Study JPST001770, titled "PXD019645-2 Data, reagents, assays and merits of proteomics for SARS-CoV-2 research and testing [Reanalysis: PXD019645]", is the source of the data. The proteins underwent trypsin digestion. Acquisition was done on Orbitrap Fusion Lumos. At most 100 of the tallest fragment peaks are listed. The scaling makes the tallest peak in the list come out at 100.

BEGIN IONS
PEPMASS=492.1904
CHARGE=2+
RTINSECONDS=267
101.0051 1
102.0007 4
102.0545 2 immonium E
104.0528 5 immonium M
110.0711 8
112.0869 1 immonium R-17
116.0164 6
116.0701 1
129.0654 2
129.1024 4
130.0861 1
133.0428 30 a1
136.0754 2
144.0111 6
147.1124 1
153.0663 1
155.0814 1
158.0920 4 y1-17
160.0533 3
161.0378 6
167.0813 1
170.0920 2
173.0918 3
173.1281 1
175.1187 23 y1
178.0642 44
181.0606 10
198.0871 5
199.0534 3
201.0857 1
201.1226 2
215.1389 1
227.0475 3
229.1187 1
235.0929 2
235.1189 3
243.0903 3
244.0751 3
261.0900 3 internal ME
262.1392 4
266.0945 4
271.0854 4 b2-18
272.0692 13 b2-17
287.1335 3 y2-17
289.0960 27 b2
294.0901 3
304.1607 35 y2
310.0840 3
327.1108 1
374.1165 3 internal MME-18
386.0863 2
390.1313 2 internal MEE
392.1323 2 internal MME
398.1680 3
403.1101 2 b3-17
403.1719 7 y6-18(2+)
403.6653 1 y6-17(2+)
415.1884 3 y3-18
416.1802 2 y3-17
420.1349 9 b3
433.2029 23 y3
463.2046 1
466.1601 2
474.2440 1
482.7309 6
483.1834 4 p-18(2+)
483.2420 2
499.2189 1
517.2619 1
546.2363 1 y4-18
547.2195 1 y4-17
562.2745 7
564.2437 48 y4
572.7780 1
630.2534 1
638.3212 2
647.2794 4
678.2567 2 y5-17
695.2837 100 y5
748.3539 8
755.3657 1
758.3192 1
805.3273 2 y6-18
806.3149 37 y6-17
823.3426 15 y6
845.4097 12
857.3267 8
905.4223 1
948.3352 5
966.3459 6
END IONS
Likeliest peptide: C[Carbamidomethyl]QMMEER
Match probability: 99%
Also possible: none close
Modifications: carbamidomethylation on C1
Calculated mass: 982.3671 Da
Error: -0.8 ppm
Explained intensity: 65%
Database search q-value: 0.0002
Observed mass: 982.366 Da
Stretches of unproven order: none